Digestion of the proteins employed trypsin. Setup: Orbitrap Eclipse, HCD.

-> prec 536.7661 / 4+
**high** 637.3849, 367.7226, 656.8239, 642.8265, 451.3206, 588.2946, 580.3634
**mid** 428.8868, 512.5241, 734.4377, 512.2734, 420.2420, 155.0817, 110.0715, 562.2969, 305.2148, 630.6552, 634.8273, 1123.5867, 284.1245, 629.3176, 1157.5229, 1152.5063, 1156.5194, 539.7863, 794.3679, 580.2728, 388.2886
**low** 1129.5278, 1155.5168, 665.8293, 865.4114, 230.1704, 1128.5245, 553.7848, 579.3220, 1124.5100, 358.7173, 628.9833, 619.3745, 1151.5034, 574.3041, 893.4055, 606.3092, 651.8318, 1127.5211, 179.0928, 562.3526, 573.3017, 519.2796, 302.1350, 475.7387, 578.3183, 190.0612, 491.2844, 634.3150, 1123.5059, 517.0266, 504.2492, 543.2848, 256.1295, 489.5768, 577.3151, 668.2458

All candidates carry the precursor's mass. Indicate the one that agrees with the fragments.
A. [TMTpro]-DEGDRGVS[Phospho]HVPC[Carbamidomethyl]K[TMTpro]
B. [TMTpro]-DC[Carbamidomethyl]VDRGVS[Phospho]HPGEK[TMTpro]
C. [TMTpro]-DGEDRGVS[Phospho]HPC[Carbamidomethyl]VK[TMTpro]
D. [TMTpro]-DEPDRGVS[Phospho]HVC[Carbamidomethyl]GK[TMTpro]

[TMTpro]-DC[Carbamidomethyl]VDRGVS[Phospho]HPGEK[TMTpro], listed as B. Matching b and y ions: 4 for A, 11 for B, 4 for C and 2 for D.

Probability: 99%
Identified fragments: Imm-H at 110.0715, int. PG at 155.0817, int. PGE at 284.1245, whole tag at 305.2148, y4-H2O 2+ at 358.7173, y4 2+ at 367.7226, b1 at 420.2420, y1 at 451.3206, b5 2+ at 475.7387, b6 2+ at 504.2492, prec-H3PO4 4+ at 512.2734, prec-H3PO4 4+ isotope at 512.5241, b7 2+ at 553.7848, y2-H2O at 562.3526, b2 at 580.2728, y2 at 580.3634, b8-H3PO4 2+ at 588.2946, y3-H2O at 619.3745, y3 at 637.3849, b9-H3PO4 2+ at 656.8239, y4 at 734.4377, b4 at 794.3679